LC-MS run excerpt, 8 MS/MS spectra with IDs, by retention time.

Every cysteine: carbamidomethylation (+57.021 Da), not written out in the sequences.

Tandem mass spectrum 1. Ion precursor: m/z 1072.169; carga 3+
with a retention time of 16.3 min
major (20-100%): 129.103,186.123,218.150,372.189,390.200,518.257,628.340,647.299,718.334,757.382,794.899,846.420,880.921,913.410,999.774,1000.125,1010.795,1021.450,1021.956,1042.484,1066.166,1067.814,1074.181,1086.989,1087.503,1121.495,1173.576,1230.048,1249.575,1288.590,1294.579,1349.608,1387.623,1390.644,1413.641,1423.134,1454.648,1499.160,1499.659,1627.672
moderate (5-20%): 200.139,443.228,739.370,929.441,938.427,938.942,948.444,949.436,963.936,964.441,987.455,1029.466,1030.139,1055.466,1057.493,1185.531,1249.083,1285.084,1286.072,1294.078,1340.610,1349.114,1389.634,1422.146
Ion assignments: y1-H2O+ at 129.103; b2+ at 186.123; y2-H2O+ at 200.139; y2+ at 218.150; b4+ at 372.189; y4+ at 390.200; b5+ at 443.228; y6+ at 518.257; b7+ at 628.340; y7+ at 647.299; y8+ at 718.334; b8-H2O+ at 739.370; b8+ at 757.382; y16++ at 794.899; y9+ at 846.420; y18++ at 880.921; b19++ at 913.410; y19-H2O++ at 929.441; y19++ at 938.427; b20++ at 963.936; b20++ iso1 at 964.441; b21++ at 1021.450; b21++ iso1 at 1021.956; y21-H2O++ at 1029.466; b11+ at 1042.484; precursor-H2O+++ at 1066.166; y22++ at 1086.989; y12+ at 1173.576; b25++ at 1249.083; b25++ iso1 at 1249.575; y26-H2O++ at 1285.084; y13+ at 1288.590; y26++ at 1294.078; b27-NH3++ at 1340.610; b27++ at 1349.114; y27-NH3++ at 1349.608; y14+ at 1389.634; y29-NH3++ at 1413.641; y29++ at 1422.146; b15+ at 1454.648; b31++ at 1499.160; b31++ iso1 at 1499.659
Rank 1: GKADAGKEGNNPAEN(+0.98)GDAKTDQAQKAEGAGDAK [0.99]
Bonds covered: 18 of 32
Organism: Homo sapiens
Residues whose order the peaks leave open: G1-K2, A3-D4, G6-K7, G9-N11, P12-E14, G16-D17, A18-K19, Q22-Q24, G28-A29, G30-D31, A32-K33

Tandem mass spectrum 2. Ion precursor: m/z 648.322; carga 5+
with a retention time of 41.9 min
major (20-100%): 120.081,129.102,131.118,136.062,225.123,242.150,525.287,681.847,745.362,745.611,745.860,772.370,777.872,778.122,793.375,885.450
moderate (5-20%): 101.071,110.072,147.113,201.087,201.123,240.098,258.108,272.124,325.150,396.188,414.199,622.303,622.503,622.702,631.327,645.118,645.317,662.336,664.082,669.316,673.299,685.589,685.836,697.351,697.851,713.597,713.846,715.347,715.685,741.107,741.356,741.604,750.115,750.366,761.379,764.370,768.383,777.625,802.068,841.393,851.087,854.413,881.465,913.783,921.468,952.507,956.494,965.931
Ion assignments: Imm-Q at 101.071; Imm-H at 110.072; Imm-F at 120.081; y1-H2O+ at 129.102; y1+ at 147.113; b2-NH3+ at 225.123; b2+ at 242.150; y9++ at 525.287; y11++ at 631.327; y6+ at 662.336; b6-H2O+ at 669.316; y12++ at 681.847; y19+++ at 715.347; y19+++ iso1 at 715.685; y20+++ at 764.370; y7+ at 793.375; y21+++ at 802.068; y22+++ at 851.087; y15++ at 854.413; y24+++ at 913.783; y8+ at 921.468
Rank 1: LQQESTFLFHGNKTEDTPDKKMEVASEK [0.99]
Bonds covered: 14 of 27
Organism: Homo sapiens
Residues whose order the peaks leave open: L1-Q2, Q3-E4, S5-T6, H10-K13, T14-D16, P18-D19, E23-E27

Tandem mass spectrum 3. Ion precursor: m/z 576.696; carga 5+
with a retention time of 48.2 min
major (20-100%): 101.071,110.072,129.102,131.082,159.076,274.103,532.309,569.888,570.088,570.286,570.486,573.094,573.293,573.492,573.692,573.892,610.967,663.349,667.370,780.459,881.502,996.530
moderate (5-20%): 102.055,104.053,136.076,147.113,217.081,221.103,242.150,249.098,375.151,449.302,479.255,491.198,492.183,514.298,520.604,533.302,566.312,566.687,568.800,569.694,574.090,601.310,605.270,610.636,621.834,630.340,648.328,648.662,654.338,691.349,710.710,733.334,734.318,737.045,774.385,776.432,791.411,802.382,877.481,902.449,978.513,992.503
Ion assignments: a1+ at 101.071; Imm-E at 102.055; Imm-M at 104.053; Imm-H at 110.072; y1-H2O+ at 129.102; Imm-Y at 136.076; y1+ at 147.113; b2-NH3+ at 249.098; b4-H2O+ at 491.198; b4-NH3+ at 492.183; y4-H2O+ at 514.298; y12+++ at 520.604; y4+ at 532.309; y9++ at 566.312; precursor-H2O^5 at 573.094; precursor-NH3^5 at 573.293; precursor-NH3^5 iso1 at 573.492; precursor-NH3^5 iso2 at 573.692; precursor-NH3^5 iso3 at 573.892; y14+++ at 601.310; b5-NH3+ at 605.270; y10-NH3++ at 621.834; y10++ at 630.340; b16+++ at 654.338; y5+ at 663.349; b6-H2O+ at 733.334; b6-NH3+ at 734.318; y6-NH3+ at 774.385; y6+ at 791.411; b13-NH3++ at 802.382; y7-NH3+ at 902.449
Rank 1: QHDQLEAQKLEYHQVIQQMEQKK [0.90]
Bonds covered: 9 of 22
Organism: Homo sapiens
Residues whose order the peaks leave open: Q1-K9, L10-E11, Y12-H13, V15-I16, E20-K22

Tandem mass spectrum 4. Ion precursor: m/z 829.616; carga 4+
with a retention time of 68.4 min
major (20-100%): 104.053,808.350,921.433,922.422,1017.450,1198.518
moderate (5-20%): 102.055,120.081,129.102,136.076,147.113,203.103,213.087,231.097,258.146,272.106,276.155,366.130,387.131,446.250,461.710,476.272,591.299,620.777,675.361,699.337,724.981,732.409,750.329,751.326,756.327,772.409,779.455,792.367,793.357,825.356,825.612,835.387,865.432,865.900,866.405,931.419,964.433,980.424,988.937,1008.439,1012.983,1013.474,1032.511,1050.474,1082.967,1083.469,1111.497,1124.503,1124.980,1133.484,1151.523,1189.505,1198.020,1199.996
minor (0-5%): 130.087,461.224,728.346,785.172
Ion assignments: Imm-E at 102.055; Imm-M at 104.053; Imm-F at 120.081; y1-H2O+ at 129.102; y1-NH3+ at 130.087; y1+ at 147.113; int TE-CO at 203.103; int TE-H2O at 213.087; int TE at 231.097; y2-H2O+ at 258.146; y2+ at 276.155; b4+ at 446.250; y8++ at 461.224; y4+ at 476.272; y5+ at 591.299; b6+ at 675.361; y6+ at 751.326; b13++ at 792.367; y7+ at 808.350; precursor-NH3++++ at 825.356; precursor-NH3++++ iso1 at 825.612; b7+ at 835.387; b14++ at 865.900; b14++ iso1 at 866.405; y8+ at 921.433; b15-H2O++ at 922.422; b15++ at 931.419; b8+ at 964.433; b16-NH3++ at 980.424; b16++ at 988.937; b17-H2O++ at 1008.439; b17++ at 1017.450; y9+ at 1050.474; b18++ at 1082.967; b18++ iso1 at 1083.469; b9+ at 1111.497; b19-NH3++ at 1124.980; b19++ at 1133.484; y10+ at 1151.523; b20-NH3++ at 1189.505; b20++ at 1198.020; b10+ at 1198.518
Rank 1: FRAATQCEFSKQEFMDGMTELGCDSIEK [0.99]
Bonds covered: 20 of 27
Organism: Homo sapiens
Residues whose order the peaks leave open: F1-A4, T5-Q6, K11-E13, S25-I26

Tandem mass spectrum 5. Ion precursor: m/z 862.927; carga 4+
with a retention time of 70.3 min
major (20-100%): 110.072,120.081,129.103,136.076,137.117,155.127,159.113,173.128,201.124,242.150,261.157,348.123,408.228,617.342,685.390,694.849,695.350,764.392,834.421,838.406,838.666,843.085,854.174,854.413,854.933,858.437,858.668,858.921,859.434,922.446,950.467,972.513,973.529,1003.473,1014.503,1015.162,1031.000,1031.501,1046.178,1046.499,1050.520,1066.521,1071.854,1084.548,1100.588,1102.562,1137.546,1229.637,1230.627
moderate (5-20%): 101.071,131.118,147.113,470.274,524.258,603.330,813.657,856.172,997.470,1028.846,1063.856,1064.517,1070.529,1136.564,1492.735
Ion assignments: Imm-Q at 101.071; Imm-H at 110.072; Imm-F at 120.081; y1-H2O+ at 129.103; y1+ at 147.113; a2+ at 173.128; b2+ at 201.124; y2+ at 261.157; y3+ at 408.228; b6+ at 685.390; b13++ at 694.849; b13++ iso1 at 695.350; y6+ at 764.392; b16-NH3++ at 834.421; precursor-H2O++++ at 858.437; precursor-NH3++++ at 858.668; precursor-NH3++++ iso1 at 858.921; y7+ at 950.467; b26+++ at 1014.503; y16++ at 1031.000; b19++ at 1031.501; y8+ at 1136.564
Rank 1: VTLKQDTHGVGHDPAKEFTNHWWNELFNK [0.90]
Bonds covered: 10 of 28
Organism: Homo sapiens
Residues whose order the peaks leave open: V1-T2, L3-D6, T7-D13, P14-T19, N20-H21, N24-L26

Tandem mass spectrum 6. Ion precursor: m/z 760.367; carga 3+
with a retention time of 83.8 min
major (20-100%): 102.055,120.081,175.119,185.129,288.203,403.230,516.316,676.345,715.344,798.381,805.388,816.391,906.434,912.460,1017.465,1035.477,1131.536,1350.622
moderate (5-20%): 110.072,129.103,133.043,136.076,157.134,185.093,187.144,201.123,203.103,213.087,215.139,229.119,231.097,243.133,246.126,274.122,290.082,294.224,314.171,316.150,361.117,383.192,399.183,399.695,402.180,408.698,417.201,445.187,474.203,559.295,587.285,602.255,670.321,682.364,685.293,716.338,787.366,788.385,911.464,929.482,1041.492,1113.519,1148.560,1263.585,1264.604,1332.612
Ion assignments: Imm-E at 102.055; Imm-C(cam) at 133.043; a2+ at 157.134; y1+ at 175.119; b2+ at 185.129; int TI-CO at 187.144; int IS at 201.123; int ET-CO at 203.103; int ET-H2O at 213.087; int TI at 215.139; int DL at 229.119; int ET at 231.097; int LE at 243.133; int CL-CO at 246.126; int CL at 274.122; y2+ at 288.203; int EC at 290.082; b3+ at 314.171; int ISD at 316.150; int AEC at 361.117; int CLQ at 402.180; y3+ at 403.230; int TISD at 417.201; b4+ at 474.203; y4+ at 516.316; a5+ at 559.295; b5+ at 587.285; y5+ at 676.345; b6+ at 715.344; b7-H2O+ at 798.381; y6+ at 805.388; b7+ at 816.391; y7+ at 906.434; b8-H2O+ at 911.464; b8+ at 929.482; y8-H2O+ at 1017.465; y8+ at 1035.477; b10-H2O+ at 1113.519; b10+ at 1131.536; y9+ at 1148.560; y10+ at 1263.585; y11-H2O+ at 1332.612; y11+ at 1350.622
Rank 1: IAECLQTISDLETECLDLR [0.99]
Bonds covered: 17 of 18
Organism: Homo sapiens
Residues whose order the peaks leave open: I1-A2

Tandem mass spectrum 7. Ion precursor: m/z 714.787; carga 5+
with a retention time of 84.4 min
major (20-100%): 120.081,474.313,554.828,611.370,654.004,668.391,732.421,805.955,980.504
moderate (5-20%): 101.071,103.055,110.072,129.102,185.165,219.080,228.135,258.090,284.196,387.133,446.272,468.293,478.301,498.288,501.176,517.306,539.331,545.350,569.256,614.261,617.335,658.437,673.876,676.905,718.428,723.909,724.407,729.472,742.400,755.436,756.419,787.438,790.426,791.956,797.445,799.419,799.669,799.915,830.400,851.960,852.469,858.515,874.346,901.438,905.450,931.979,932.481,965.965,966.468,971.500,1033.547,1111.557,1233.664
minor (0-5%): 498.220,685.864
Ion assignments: Imm-Q at 101.071; Imm-F at 120.081; int LN at 228.135; int PC at 258.090; int PCE at 387.133; y4+ at 446.272; b9++ at 498.288; int PCEN at 501.176; y5+ at 517.306; b10++ at 554.828; b11++ at 611.370; int PCENL at 614.261; y11++ at 617.335; y17+++ at 654.004; b12++ at 668.391; y12++ at 673.876; b13-NH3++ at 723.909; b6-H2O+ at 724.407; b13++ at 732.421; y14++ at 787.438; y7+ at 790.426; b14-NH3++ at 797.445; b14++ at 805.955; y15++ at 851.960; y15++ iso1 at 852.469; y8+ at 905.450; y16++ at 931.979; y16++ iso1 at 932.481; y17-H2O++ at 971.500; y17++ at 980.504; y9+ at 1033.547; y11+ at 1233.664
Rank 1: KLSQERPGVLLNQFPCENLLTVKDCLASIAR [0.99]
Bonds covered: 16 of 30
Organism: Homo sapiens
Residues whose order the peaks leave open: K1-V9, N18-L19, T21-V22, C25-L26, S28-R31

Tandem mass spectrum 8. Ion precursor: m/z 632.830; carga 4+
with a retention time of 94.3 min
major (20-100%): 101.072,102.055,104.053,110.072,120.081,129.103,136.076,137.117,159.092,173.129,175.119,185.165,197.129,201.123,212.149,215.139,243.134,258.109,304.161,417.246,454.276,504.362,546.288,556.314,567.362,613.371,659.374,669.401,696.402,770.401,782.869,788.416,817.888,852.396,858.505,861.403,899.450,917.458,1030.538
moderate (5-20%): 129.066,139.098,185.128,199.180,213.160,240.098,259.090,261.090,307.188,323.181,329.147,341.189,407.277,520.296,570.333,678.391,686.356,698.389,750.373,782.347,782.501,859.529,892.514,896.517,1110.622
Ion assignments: Imm-Q at 101.072; Imm-E at 102.055; Imm-M at 104.053; y1+ at 175.119; a2+ at 185.165; b2+ at 213.160; y2+ at 304.161; int EQA at 329.147; y3+ at 417.246; b9++ at 520.296; y4+ at 546.288; y5+ at 659.374; b6+ at 669.401; y6-H2O+ at 770.401; y6+ at 788.416; y7-H2O+ at 899.450; y7+ at 917.458; y8+ at 1030.538; b10+ at 1110.622
Rank 1: VLKEQALQEAMEQLEQ(+0.98)LELER [0.99]
Bonds covered: 12 of 20
Organism: Homo sapiens
Residues whose order the peaks leave open: V1-L2, K3-A6, L7-E9, M11-Q13

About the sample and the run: This sample is of Homo sapiens origin. Sample conditions: extract: whole proteome; method: triplex SILAC (light/medium/heavy), basic reversed-phase fractionation, Q Exactive; silac mix: light DMSO, medium lenalidomide 1 uM, heavy lenalidomide 10 uM; fraction: 04. Proteins were proteolysed with trypsin. The technique used to fragment the peptides was HCD.